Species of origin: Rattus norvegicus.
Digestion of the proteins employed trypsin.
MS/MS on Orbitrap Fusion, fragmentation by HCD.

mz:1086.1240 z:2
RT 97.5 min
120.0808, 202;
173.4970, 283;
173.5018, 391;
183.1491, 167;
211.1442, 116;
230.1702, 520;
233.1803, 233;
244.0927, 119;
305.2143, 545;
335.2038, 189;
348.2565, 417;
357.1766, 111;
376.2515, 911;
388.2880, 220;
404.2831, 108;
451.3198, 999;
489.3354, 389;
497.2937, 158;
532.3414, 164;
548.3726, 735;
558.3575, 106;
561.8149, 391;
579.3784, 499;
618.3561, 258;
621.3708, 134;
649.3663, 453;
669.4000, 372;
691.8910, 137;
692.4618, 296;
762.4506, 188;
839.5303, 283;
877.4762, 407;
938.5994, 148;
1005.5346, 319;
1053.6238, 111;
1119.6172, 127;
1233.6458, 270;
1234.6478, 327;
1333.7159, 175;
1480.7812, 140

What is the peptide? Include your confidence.
[+304.2071]-ALC[+57.0215]IDQLDVFLQK[+304.2071]
Confidence: 0.99

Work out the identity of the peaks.
451.3198 y1, 376.2515 b1, 305.2143 whole tag, 579.3784 y2, 649.3663 b3, 348.2565 a1, 877.4762 b5, 489.3354 b2, 1234.6478 b8 13C, 1005.5346 b6, 692.4618 y3, 839.5303 y4, 1233.6458 b8, 120.0808 Imm-F, 762.4506 b4, 938.5994 y5, 621.3708 a3, 244.0927 int(DQ), 357.1766 int(IDQ), 1053.6238 y6